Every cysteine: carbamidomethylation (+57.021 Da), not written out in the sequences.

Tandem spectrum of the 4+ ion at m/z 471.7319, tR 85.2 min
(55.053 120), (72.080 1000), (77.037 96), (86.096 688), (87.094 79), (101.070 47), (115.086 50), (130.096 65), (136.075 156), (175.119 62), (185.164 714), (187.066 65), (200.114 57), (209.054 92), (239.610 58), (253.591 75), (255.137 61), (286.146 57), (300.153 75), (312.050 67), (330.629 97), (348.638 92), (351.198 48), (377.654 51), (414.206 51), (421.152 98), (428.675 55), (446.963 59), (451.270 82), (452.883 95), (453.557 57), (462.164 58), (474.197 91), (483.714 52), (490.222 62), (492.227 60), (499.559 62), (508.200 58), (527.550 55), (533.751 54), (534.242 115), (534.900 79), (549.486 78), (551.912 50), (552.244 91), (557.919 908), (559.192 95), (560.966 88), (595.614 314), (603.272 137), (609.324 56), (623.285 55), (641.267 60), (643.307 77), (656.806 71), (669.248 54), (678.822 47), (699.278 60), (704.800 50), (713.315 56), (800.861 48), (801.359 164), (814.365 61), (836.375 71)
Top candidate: no reliable match
Observed mass: 1882.898 Da

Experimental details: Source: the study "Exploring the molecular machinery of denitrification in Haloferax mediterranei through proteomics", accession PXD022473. The analysed material came from Haloferax mediterranei ATCC 33500. Sample conditions: strain: R-4 (ATCC 33500); material: membrane fraction (detergent micelles); genotype: wild type; treatment: anaerobic with 50 mM nitrate (denitrifying); time: 6 days anaerobic incubation; medium: 20% salt water with 0.5% yeast extract; extract: Triton X-100 solubilised membrane proteins; method: reversed-phase peptide LC, positive ESI QTOF, Auto MS/MS. The protein sample was treated with trypsin for digestion. Ion dissociation was performed by CID.